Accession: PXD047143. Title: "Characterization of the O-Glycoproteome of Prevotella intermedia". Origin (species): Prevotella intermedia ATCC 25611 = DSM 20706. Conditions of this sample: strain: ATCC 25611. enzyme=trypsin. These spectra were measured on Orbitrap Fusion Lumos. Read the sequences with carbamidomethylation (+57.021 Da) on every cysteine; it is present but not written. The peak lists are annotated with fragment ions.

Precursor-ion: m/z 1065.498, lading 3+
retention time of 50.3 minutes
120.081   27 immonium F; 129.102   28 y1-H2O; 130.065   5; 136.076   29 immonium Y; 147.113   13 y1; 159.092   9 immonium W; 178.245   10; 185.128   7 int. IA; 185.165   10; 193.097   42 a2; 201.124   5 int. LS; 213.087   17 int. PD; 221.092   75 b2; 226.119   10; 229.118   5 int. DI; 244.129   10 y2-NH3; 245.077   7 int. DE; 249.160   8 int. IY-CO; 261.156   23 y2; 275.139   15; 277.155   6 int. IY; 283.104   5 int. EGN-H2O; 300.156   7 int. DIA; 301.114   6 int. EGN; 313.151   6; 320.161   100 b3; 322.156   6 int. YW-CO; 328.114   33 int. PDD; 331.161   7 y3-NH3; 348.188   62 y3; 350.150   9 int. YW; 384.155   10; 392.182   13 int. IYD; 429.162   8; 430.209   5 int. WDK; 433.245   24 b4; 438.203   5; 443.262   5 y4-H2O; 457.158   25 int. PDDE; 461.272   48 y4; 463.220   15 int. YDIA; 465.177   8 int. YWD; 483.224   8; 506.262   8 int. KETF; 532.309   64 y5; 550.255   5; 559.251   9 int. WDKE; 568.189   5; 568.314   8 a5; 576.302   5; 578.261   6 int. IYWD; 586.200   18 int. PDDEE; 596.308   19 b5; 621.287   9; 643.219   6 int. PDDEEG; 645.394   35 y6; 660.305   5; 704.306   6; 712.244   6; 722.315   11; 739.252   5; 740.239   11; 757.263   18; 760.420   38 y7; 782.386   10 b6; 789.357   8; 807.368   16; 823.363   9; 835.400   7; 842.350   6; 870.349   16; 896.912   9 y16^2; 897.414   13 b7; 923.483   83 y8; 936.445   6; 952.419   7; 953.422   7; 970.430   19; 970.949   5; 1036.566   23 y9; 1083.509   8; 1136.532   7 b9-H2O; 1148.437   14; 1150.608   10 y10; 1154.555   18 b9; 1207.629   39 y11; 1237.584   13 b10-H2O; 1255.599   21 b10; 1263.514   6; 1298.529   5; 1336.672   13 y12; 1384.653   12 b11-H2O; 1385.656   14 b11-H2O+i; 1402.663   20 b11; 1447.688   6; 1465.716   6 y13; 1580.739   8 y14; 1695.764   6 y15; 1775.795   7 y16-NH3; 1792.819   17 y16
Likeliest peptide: GYVIYWDKETFPDDEEGNIYDIALSNK
Certainty: firm
Theoretical neutral mass: 3193.4768 Da; Explained intensity: 80%; Bond coverage: 24 of 26; Residues the ladder does not order: G1-Y2, K8-E9